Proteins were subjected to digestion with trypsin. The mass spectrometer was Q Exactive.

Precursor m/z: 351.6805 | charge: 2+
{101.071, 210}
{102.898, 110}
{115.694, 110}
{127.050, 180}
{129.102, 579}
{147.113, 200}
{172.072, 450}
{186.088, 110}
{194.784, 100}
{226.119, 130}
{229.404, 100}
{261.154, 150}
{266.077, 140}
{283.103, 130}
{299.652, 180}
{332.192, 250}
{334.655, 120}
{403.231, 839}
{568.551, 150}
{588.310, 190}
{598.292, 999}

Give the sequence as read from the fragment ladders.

From precursor m/z 351.6805 and charge 2+, the neutral mass comes to 701.346 Da.

y series, read from the C-terminus, starting from water plus a proton (19.018):
y1 147.113: +128.095 = K
y2 261.154: +114.041 = N
y3 332.192: +71.038 = A
y4 403.231: +71.039 = A
y6 588.310: +185.079 = a gap that could be A + N, or G + Q
Last y ion to whole peptide (MH+): 114.04 = N

Sequence with mass gaps: N<gap 185.079>AANK.

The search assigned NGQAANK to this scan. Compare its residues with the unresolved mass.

- GQ: calculated 185.080, observed 185.079
Whole peptide: calculated 701.346 Da, measured 701.346.

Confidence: 99%
Fragment assignments: Q immonium (101.071); y1-H2O (129.102); y1 (147.113); b2 (172.072); GQ internal (186.088); y2 (261.154); b3-NH3 (283.103); y3 (332.192); y4 (403.231); y6 (588.310)